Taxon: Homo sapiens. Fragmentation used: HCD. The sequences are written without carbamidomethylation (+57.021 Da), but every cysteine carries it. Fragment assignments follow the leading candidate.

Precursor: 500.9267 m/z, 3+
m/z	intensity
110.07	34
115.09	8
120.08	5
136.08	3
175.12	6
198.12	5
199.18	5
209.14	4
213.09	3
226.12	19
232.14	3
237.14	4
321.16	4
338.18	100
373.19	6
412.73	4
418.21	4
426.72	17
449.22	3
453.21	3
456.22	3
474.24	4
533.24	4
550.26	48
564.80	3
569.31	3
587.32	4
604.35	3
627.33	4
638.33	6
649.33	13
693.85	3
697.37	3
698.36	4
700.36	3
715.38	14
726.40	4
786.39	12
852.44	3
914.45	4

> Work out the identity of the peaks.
{"175.12": "y_1", "338.18": "y_2", "453.21": "y_3", "550.26": "y_4", "649.33": "y_5", "786.39": "y_6", "914.45": "y_7", "564.80": "y_9(2+)", "638.33": "y_10(2+)", "226.12": "b_2", "373.19": "b_3", "474.24": "b_4", "587.32": "b_5", "715.38": "b_6", "852.44": "b_7", "426.72": "b_7(2+)", "321.16": "y_2-17", "533.24": "y_4-17", "449.22": "y_7-17(2+)", "693.85": "y_11-17(2+)", "456.22": "b_4-18", "569.31": "b_5-18", "697.37": "b_6-18", "418.21": "b_7-17(2+)", "198.12": "a_2", "209.14": "HV-28 internal", "213.09": "PD internal", "237.14": "HV internal", "110.07": "immonium H", "120.08": "immonium F", "136.08": "immonium Y"}

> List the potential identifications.
PQFTLQHVPDYR (confidence 0.99)